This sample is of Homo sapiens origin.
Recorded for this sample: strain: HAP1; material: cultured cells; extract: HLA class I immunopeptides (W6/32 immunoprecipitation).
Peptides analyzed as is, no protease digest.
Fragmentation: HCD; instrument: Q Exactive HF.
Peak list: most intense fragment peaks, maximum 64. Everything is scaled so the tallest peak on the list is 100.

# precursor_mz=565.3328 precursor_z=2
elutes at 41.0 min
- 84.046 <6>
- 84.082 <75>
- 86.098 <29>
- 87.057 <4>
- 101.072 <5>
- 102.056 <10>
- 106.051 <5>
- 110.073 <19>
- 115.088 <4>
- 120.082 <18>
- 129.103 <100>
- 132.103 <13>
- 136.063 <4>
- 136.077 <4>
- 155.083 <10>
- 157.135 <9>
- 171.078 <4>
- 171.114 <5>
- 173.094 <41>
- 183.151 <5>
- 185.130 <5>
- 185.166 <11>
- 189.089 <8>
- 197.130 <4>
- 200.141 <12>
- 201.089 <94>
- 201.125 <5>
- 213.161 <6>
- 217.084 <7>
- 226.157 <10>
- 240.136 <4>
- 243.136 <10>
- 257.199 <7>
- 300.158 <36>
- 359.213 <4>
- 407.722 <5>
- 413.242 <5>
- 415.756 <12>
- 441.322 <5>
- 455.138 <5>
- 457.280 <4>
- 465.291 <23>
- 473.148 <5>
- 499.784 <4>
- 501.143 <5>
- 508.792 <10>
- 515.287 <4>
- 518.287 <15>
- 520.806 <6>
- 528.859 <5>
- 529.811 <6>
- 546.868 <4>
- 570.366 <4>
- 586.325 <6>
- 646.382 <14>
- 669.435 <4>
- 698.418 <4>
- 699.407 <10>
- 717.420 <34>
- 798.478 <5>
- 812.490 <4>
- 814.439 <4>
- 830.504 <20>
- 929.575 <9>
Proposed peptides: {"AEVLAKKEEL": "99%"}
PTMs: none
Elemental formula: C50H88N12O17
Monoisotopic mass: 1128.6390 Da
Bonds covered: 7 of 9
Protein match: S phase cyclin A-associated protein in the endoplasmic reticulum (SCAPER, Q9BY12)
Protein's organism: Homo sapiens
Observed mass: 1128.651 Da
Peak identities:
201.089 b2
84.082 imm(K-17)
173.094 a2
300.158 b3
717.420 y6
86.098 imm(L/I)
465.291 y8^2
830.504 y7
518.287 y4
646.382 y5
132.103 y1
415.756 y7^2
200.141 int. AK
185.166 int. VL-28
699.407 y6-18
102.056 imm(E)
243.136 y2-18
157.135 int. LA-28
929.575 y8
257.199 int. KK
520.806 y9-18^2
529.811 y9^2
213.161 int. VL
84.046 imm(E-18)
413.242 b4
185.130 int. LA
441.322 int. LAKK
499.784 b9^2
457.280 int. AKKE
812.490 y7-18
359.213 y6^2
515.287 int. KKEE